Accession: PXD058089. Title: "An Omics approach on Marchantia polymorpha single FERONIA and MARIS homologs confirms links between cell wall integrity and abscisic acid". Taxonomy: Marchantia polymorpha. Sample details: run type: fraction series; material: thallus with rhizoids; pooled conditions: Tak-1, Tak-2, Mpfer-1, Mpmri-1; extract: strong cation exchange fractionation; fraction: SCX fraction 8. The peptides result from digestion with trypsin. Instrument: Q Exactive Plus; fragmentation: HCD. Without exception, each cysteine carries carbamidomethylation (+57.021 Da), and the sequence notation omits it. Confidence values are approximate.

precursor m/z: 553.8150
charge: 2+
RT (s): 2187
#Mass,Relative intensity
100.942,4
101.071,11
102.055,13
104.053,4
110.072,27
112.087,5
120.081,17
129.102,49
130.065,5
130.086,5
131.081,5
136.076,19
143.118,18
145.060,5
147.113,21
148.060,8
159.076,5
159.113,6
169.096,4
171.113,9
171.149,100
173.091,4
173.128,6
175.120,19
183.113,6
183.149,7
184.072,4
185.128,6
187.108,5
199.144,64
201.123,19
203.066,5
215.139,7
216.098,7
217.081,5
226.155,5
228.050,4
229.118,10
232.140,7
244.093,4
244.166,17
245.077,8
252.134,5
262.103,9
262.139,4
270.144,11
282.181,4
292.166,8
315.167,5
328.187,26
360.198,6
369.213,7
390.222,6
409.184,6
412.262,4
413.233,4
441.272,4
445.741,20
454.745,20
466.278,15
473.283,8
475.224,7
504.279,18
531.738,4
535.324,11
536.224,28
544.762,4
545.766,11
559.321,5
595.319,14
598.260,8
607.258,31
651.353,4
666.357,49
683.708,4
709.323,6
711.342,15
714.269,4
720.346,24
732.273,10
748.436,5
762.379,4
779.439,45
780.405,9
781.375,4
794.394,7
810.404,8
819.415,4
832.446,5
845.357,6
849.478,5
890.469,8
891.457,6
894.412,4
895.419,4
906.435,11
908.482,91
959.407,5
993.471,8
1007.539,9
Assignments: 102.055 imm E | 112.087 imm R-NH3 | 129.102 y1-H2O | 130.086 y1-NH3 | 136.076 imm Y | 147.113 y1 | 171.149 a2 | 185.128 internal LA | 199.144 b2 | 201.123 internal VE-CO | 229.118 internal VE | 328.187 b3 | 390.222 y6 2+ | 441.272 b4 | 445.741 y7-H2O 2+ | 454.745 y7 2+ | 466.278 y3 | 504.279 y8 2+ | 595.319 y4 | 666.357 y5 | 779.439 y6 | 890.469 y7-H2O | 891.457 y7-NH3 | 908.482 y7
Best match: VVELAEYRK (0.99)
Mods: none | Calculated mass: 1105.6132 Da | Error: +2.1 ppm | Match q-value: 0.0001 | Protein match: Nucleolar protein 56 (AXG93_2415s1090, A0A176VUP9) | Precursor neutral mass: 1105.615 Da | Order not shown by the fragments: Y7-R8